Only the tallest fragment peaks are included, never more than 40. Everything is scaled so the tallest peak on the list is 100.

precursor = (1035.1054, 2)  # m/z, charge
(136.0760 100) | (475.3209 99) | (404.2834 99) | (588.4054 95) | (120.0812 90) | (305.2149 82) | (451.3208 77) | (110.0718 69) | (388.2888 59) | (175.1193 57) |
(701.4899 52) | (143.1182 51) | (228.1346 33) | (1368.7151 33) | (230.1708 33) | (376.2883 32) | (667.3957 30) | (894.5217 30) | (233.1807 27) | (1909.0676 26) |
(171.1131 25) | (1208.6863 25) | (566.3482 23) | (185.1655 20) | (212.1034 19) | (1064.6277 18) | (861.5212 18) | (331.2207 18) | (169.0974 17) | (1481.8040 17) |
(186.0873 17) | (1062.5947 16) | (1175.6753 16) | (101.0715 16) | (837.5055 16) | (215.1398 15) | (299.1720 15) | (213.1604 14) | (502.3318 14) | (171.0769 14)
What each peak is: 143.1182 (int GL-28); 171.1131 (int GL); 215.1398 (int LT); 228.1346 (int GLG); 305.2149 (whole tag); 376.2883 (a1); 404.2834 (b1); 451.3208 (y1); 475.3209 (b2); 566.3482 (y2); 588.4054 (b3); 667.3957 (y3); 701.4899 (b4); 837.5055 (y5); 861.5212 (b5); 894.5217 (y6); 1062.5947 (b8); 1064.6277 (y8); 1175.6753 (b9); 1208.6863 (y10); 1368.7151 (y11); 1481.8040 (y12)
Candidates:
1) [TMTpro]-VAIIC[Carbamidomethyl]GSGLGGLTDK[TMTpro] - firm, 99%
Molecular formula: C78[13C]14H159N19[15N]4O27S | Calculated mass: 2068.1848 Da | Mass error: +5.6 ppm | Intensity explained: 59% | Cleavages seen: 12 of 14 | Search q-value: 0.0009 | From protein: Purine nucleoside phosphorylase (PNP, P00491) | Residues: 27-41 | Protein's organism: Homo sapiens | Cleavage: one end was not made by the enzyme | Residues the ladder does not order: G6-S7, G11-L12

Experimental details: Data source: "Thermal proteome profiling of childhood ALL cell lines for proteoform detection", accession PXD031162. Sample source (organism): Homo sapiens. Sample conditions: material: cells; health: childhood B cell precursor acute lymphoblastic leukemia; extract: soluble protein after heat treatment; fraction: 55. Digestion protease: trypsin. Instrument = Q Exactive HF; fragmentation = HCD.